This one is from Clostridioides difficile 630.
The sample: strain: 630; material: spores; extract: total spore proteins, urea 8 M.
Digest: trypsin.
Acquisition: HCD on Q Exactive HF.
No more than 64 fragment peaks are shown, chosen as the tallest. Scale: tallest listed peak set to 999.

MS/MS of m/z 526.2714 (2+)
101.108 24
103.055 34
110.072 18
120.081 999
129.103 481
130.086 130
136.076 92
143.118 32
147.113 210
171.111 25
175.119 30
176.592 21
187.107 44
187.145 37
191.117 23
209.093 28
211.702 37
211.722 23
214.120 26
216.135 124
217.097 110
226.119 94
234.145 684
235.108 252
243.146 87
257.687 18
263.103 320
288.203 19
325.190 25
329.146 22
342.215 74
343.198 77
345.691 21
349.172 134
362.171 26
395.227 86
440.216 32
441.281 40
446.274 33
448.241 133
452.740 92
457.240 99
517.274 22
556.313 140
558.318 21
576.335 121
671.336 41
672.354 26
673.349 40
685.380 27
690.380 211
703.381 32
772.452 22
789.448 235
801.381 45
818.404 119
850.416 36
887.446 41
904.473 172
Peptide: FDVNKVDSK (highly likely, 90%)
Modified residues: none | Formula: C46H74N12O16 | Error: -6.0 ppm | Bond coverage: 8 of 8 | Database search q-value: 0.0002 | From protein: Peptidase, M1 family (CD630_36520, Q181Q6) | Order not shown by the fragments: none
Marked peaks:
147.113 y1
234.145 y2
349.172 y3
448.241 y4
576.335 y5
690.380 y6
345.691 y6++
789.448 y7
395.227 y7++
904.473 y8
452.740 y8++
263.103 b2
362.171 b3
703.381 b6
818.404 b7
129.103 y1-H2O
130.086 y1-NH3
216.135 y2-H2O
673.349 y6-NH3
887.446 y8-NH3
801.381 b7-NH3
235.108 a2
517.274 p-H2O++
214.120 int VN
243.146 int NK
329.146 int DVN
342.215 int VNK
343.198 int KVD
441.281 int VNKV
457.240 int DVNK
101.108 immonium K
120.081 immonium F